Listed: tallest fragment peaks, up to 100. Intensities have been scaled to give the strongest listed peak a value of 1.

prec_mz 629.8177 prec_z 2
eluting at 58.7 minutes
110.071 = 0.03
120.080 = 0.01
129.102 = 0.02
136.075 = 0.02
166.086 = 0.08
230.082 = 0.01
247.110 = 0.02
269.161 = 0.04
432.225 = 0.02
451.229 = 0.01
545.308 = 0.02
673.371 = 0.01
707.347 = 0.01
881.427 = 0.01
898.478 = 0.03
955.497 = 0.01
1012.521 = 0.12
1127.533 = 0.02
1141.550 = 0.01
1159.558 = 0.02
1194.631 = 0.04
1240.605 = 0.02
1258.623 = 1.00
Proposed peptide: VM(+15.99)GGPQQLYHL (prob. 99%)
Modified residues: oxidation on M2
Formula: C56H87N15O16S
Monoisotopic mass: 1257.6176 Da
Matched intensity: 85%
Cleavages seen: 9 of 10
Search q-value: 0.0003
Organism: Homo sapiens
Residues the ladder does not order: P5-Q6
Assignments: 110.071 [immonium H], 136.075 [immonium Y], 247.110 [b2], 269.161 [y2], 432.225 [y3], 545.308 [y4], 673.371 [y5], 898.478 [y7], 955.497 [y8], 1012.521 [y9], 1127.533 [b10], 1159.558 [y10], 1258.623 [precursor]

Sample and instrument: Species: Homo sapiens. The sample: run type: fraction series; strain: SK-N-MC expressing HLA-A*02:01; material: cells; health: Ewing sarcoma; treatment: untreated; extract: HLA class I peptides (bb7.2 immunoprecipitation); fraction: 3. Measurement was carried out with no protease digestion. The measurements were made on Orbitrap Fusion.